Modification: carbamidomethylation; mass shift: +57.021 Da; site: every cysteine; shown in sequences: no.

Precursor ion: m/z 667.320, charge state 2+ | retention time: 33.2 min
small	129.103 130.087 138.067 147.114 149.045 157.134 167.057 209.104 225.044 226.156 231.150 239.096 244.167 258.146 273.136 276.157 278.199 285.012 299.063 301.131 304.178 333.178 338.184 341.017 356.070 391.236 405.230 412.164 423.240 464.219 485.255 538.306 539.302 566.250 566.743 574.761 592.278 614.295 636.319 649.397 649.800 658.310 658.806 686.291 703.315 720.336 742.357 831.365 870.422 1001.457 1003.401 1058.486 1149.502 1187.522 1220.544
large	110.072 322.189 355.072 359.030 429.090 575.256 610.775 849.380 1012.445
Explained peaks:
147.114	y1
276.157	y2
333.178	y3
464.219	y4
592.278	y5
720.336	y6
849.380	y7
1012.445	y8
1149.502	y9
575.256	y9(2+)
1220.544	y10
610.775	y10(2+)
322.189	b3
485.255	b4
614.295	b5
742.357	b6
870.422	b7
1001.457	b8
1058.486	b9
1187.522	b10
129.103	y1-H2O
130.087	y1-NH3
258.146	y2-H2O
703.315	y6-NH3
831.365	y7-H2O
566.250	y9-H2O(2+)
566.743	y9-NH3(2+)
304.178	b3-H2O
157.134	a2
658.310	precursor-H2O(2+)
658.806	precursor-NH3(2+)
209.104	int AH
273.136	int HY-CO
301.131	int HY
110.072	imm. H
Suggested sequence: IAHYEQQMGQ[Deamidated]K
Match confidence: confident
Monoisotopic mass: 1332.6132 Da | Cleavages seen: 10 of 10 | Precursor neutral mass: 1332.625 Da

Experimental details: The specimen is from Homo sapiens. Fragmentation mode: HCD.